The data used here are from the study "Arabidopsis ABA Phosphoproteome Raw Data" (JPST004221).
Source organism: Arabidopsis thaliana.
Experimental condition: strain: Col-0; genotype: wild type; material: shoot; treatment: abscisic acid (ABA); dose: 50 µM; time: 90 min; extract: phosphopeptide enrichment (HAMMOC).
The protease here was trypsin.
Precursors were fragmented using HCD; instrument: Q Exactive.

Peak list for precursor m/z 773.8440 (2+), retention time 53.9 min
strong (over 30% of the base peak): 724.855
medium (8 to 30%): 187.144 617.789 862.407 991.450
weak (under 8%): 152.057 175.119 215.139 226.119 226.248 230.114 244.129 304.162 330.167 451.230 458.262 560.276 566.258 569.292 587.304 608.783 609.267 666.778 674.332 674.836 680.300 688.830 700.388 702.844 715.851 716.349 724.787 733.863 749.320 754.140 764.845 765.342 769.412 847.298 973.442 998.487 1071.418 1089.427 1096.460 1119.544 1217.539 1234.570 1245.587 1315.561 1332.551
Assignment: TLDKELS(ph)NDFER (0.99)
Elemental formula: C62H100N17O27P
Mass error: +1.4 ppm
Matched intensity: 85%
Bonds covered: 10 of 11
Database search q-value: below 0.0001
Neutral mass: 1545.673 Da
Residues whose order the peaks leave open: T1-L2
Assignments: {"724.855": "parent-H3PO4 2+", "862.407": "y7-H3PO4", "991.450": "y8-H3PO4", "187.144": "a2", "617.789": "y10-H3PO4 2+", "244.129": "int. DK", "1234.570": "y10-H3PO4", "560.276": "y9-H3PO4 2+", "749.320": "y6-H3PO4", "175.119": "y1", "587.304": "b5", "451.230": "y3", "765.342": "parent-H2O 2+ isotope", "609.267": "y9 2+", "666.778": "y10 2+", "215.139": "b2", "680.300": "y5", "330.167": "b3", "1119.544": "y9-H3PO4", "700.388": "b6", "847.298": "y6", "569.292": "b5-H2O", "764.845": "parent-H2O 2+", "458.262": "b4", "1071.418": "y8-H2O", "1332.551": "y10", "674.836": "y11-H3PO4 2+ isotope", "674.332": "y11-H3PO4 2+", "998.487": "b9-H3PO4", "566.258": "y4", "769.412": "b7-H3PO4", "1096.460": "b9", "1089.427": "y8", "304.162": "y2"}